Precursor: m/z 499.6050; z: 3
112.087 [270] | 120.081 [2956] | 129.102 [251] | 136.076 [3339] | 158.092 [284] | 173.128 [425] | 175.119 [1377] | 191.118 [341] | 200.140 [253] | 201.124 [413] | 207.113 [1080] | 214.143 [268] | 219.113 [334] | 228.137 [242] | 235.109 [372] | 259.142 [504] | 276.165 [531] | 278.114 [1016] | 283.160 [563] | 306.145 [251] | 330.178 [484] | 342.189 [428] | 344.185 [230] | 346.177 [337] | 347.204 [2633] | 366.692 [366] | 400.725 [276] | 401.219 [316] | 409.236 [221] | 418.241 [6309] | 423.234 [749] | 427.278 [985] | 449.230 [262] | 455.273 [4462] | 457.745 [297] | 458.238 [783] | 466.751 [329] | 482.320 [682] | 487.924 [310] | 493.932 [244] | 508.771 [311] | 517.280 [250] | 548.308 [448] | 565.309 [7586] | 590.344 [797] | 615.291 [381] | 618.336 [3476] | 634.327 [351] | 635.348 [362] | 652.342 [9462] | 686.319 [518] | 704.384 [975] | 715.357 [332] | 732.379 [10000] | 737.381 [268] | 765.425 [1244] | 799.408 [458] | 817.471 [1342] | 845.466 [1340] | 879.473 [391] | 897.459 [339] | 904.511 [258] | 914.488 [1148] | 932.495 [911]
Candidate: RQGIYNLSFAATR
Match probability: 99%
Chemical formula: C66H105N21O19; Calculated mass: 1495.7896 Da; Error: +2.4 ppm; Intensity explained: 92%; Source protein: PKD/Chitinase domain-containing protein (Celly_2489, F0RI25); Protein's organism: Cellulophaga lytica
Interpreted peaks: [(732.38, "b6"), (652.34, "y6"), (565.31, "y5"), (418.24, "y4"), (455.27, "b4"), (618.34, "b5"), (136.08, "immonium Y"), (120.08, "immonium F"), (347.20, "y3"), (175.12, "y1"), (817.47, "a7"), (845.47, "b7"), (765.43, "y7"), (914.49, "b8-H2O"), (207.11, "internal SF-CO"), (278.11, "internal YN"), (427.28, "a4"), (704.38, "a6"), (932.50, "b8"), (590.34, "a5"), (458.24, "b8-NH3(2+)"), (423.23, "b7(2+)"), (283.16, "y5(2+)"), (276.17, "y2"), (259.14, "y2-NH3"), (330.18, "y3-NH3"), (342.19, "b3"), (173.13, "internal LS-CO"), (201.12, "internal LS"), (879.47, "y8"), (235.11, "internal SF"), (366.69, "b6(2+)"), (634.33, "y6-H2O"), (191.12, "internal FA-CO"), (219.11, "internal FA"), (715.36, "b6-NH3"), (466.75, "b8(2+)"), (401.22, "y4-NH3"), (457.75, "b8-H2O(2+)"), (158.09, "y1-NH3"), (112.09, "immonium R-NH3"), (200.14, "internal NL-CO"), (306.15, "internal SFA"), (493.93, "precursor-NH3(3+)"), (228.14, "internal NL")]

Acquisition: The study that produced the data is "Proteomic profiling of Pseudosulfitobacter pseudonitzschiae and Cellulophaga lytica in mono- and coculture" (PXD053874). The study covers Cellulophaga lytica and Pseudosulfitobacter pseudonitzschiae. The sample: material: cells from agar colonies; medium: RMAR agar (1.2% agar). The protein sample was treated with trypsin for digestion. Note that the data were acquired on Orbitrap Exploris 480 with HCD fragmentation.